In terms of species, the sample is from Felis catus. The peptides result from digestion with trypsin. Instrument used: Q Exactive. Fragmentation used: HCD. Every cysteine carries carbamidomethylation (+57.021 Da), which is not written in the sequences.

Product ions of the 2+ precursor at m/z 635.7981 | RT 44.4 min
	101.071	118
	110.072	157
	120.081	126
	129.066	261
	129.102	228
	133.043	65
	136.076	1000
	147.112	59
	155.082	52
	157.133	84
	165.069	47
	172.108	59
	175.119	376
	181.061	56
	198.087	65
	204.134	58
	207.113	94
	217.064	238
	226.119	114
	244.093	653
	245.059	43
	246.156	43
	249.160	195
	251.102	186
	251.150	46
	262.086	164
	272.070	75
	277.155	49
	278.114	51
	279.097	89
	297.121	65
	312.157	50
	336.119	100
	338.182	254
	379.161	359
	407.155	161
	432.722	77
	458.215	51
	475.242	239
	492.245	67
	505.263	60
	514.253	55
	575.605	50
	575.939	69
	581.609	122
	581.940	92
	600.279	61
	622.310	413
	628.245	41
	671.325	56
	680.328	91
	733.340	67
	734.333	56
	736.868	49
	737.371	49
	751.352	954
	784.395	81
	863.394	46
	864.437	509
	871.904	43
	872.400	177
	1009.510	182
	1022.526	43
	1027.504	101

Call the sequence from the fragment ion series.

In neutral form, the 2+ precursor at m/z 635.7981 has a mass of 1269.582 Da.

y ladder as read from the C-terminus, with water plus a proton (19.018) as the base:
y1 175.119: +156.101 = R
y2 338.182: +163.063 = Y
y3 475.242: +137.060 = H
y4 622.310: +147.068 = F
y5 751.352: +129.042 = E
y6 864.437: +113.085 = L/I
y7 1027.504: +163.067 = Y
MH+ minus the last y ion: 243.08 = possibly D + Q, or E + N, or G + W (order not shown)

Reading the b ions from the N-terminus, with a proton (1.007) as the start:
b(n) 129.066: +128.059 = possibly Q, or A + G (order not shown)
b(n) 244.093: +115.027 = D
b(n) 407.155: +163.062 = Y

Result: {128.059}DYLEFHYR, incomplete where a mass is shown. I and L are not distinguished.

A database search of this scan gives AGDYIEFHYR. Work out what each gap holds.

128.059: AG, 128.059 by calculation
Whole peptide: calculated 1269.578 Da, measured 1269.582.

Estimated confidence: 0.99
Fragment ions:
| m/z | ion |
|---|---|
| 101.071 | a2+ |
| 110.072 | imm H |
| 120.081 | imm F |
| 129.066 | b2+ |
| 136.076 | imm Y |
| 175.119 | y1+ |
| 244.093 | b3+ |
| 249.160 | int YI-CO |
| 251.102 | int DY-CO |
| 277.155 | int YI |
| 279.097 | int DY |
| 336.119 | int GDY |
| 338.182 | y2+ |
| 379.161 | a4+ |
| 407.155 | b4+ |
| 432.722 | y6++ |
| 458.215 | y3-NH3+ |
| 475.242 | y3+ |
| 514.253 | y7++ |
| 600.279 | y9++ |
| 622.310 | y4+ |
| 733.340 | y5-H2O+ |
| 734.333 | y5-NH3+ |
| 751.352 | y5+ |
| 864.437 | y6+ |
| 1027.504 | y7+ |